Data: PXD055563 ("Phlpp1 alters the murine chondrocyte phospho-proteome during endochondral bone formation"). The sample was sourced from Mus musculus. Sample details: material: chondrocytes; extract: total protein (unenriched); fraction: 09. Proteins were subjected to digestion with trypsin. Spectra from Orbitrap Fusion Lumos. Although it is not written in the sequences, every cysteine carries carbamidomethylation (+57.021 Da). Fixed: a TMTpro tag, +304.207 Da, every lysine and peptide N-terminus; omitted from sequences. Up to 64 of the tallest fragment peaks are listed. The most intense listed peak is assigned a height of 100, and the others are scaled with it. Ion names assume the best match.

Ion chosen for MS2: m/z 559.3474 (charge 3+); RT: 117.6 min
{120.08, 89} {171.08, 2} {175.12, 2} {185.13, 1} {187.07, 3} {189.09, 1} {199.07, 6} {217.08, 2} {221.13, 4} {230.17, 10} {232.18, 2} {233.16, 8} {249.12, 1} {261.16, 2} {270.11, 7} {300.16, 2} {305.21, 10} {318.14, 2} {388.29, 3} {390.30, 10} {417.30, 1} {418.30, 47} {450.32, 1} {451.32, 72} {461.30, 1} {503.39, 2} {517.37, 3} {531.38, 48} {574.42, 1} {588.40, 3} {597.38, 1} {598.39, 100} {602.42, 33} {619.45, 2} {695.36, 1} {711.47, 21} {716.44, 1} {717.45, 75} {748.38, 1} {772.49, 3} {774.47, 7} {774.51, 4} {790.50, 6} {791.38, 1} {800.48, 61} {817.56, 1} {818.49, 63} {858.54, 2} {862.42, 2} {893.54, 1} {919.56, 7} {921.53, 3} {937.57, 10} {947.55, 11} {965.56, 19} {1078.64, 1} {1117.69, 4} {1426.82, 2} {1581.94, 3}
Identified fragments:
y1 +K 451.32
y2 +F 598.39
y3 +L 711.47
y4 +F 858.54
b1 +I 418.30
b2 +I 531.38
b3 +A 602.42
b4 +D 717.45
b5 +T 818.49
b6 +F 965.56
b7 +L 1078.64
b5-H2O 800.48
b6-H2O 947.55
a1 390.30
a2 503.39
a3 574.42
a5 790.50
a6 937.57
internal-IA 185.13
internal-AD 187.07
internal-DT-CO 189.09
internal-DT-H2O 199.07
internal-DT 217.08
internal-TF-CO 221.13
internal-FL-CO 233.16
internal-TF 249.12
internal-FL 261.16
internal-IAD 300.16
immonium F 120.08
intact tag 305.21
Proposed sequence: IIADTFLFK (confidence 0.99)
Mods: only the fixed ones
Elemental formula: C69[13C]14H132N12[15N]4O19
Monoisotopic mass: 1675.0206 Da
Precursor error: -0.1 ppm
Bonds covered: 8 of 8
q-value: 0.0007
Protein's organism: Mus musculus
Measured neutral mass: 1675.020 Da